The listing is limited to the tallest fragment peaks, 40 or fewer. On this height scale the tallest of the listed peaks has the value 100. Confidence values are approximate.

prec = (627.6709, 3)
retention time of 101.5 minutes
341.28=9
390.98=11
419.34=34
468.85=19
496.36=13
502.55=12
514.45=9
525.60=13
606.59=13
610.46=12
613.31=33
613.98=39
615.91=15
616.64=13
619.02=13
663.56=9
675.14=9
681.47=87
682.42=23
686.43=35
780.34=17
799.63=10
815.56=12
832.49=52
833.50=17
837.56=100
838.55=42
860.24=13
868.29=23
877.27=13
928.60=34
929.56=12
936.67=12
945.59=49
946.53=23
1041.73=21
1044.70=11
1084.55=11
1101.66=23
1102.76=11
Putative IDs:
- (+43.01)-GFERGLELVGVGYRASK - 30%
Observed mass: 1879.991 Da
Assigned peaks:
y6^2 341.28
y7^2 390.98
y8^2 419.34
y9^2 468.85
y14^3 502.55
y10^2 525.60
y13^2 675.14
y6 681.47
y6 iso1 682.42
b6-NH3 686.43
b7 832.49
b7 iso1 833.50
y8 837.56
y8 iso1 838.55
b16^2 868.29
y9 936.67
b8 945.59
b8 iso1 946.53
b9 1044.70
b10 1101.66
b10 iso1 1102.76

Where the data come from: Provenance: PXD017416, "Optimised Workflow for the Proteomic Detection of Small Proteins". This one is from Bacillus subtilis subsp. subtilis str. 168. Recorded for this sample: strain: 168 trp+; material: cells; extract: Lys-C digest; method: LTQ Orbitrap Elite, CID. Frag. method: CID. MS2 resolution: low (0.5 m/z tolerance).